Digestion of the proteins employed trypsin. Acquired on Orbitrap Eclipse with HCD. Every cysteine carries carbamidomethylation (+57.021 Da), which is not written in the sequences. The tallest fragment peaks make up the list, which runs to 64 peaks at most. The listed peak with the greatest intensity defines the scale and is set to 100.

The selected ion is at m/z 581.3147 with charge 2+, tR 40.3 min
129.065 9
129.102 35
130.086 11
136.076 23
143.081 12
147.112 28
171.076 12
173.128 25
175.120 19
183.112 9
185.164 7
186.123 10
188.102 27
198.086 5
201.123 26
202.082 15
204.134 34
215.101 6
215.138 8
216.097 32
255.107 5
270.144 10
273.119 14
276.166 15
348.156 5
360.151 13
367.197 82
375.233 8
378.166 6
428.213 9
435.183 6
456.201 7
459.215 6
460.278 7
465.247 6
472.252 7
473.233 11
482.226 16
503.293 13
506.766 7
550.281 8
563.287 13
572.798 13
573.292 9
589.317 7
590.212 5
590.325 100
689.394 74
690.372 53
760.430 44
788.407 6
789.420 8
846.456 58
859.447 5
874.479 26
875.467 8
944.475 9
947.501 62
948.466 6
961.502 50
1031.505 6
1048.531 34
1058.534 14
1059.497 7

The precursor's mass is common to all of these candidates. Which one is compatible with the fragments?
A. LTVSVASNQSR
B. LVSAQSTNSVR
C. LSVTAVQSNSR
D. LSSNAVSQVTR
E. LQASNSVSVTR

Candidate D, LSSNAVSQVTR. b and y ions that find a matching peak: 4 for A, 2 for B, 4 for C, 12 for D and 4 for E.

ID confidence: 0.99
Assignments: [(175.120, "y1 +R"), (276.166, "y2 +T"), (375.233, "y3 +V"), (503.293, "y4 +Q"), (590.325, "y5 +S"), (689.394, "y6 +V"), (760.430, "y7 +A"), (874.479, "y8 +N"), (961.502, "y9 +S"), (1048.531, "y10 +S"), (201.123, "b2 +LS"), (473.233, "b5 +SNA"), (573.292, "y5-NH3"), (944.475, "y9-NH3"), (472.252, "y9-H2O²⁺"), (1031.505, "y10-NH3"), (183.112, "b2-H2O"), (270.144, "b3-H2O"), (456.201, "b5-NH3"), (173.128, "a2"), (572.798, "precursor-NH3²⁺"), (188.102, "internal-SQ-CO"), (198.086, "internal-SQ-H2O"), (202.082, "internal-SN"), (216.097, "internal-SQ"), (255.107, "internal-SNA-H2O"), (273.119, "internal-SNA"), (360.151, "internal-SSNA")]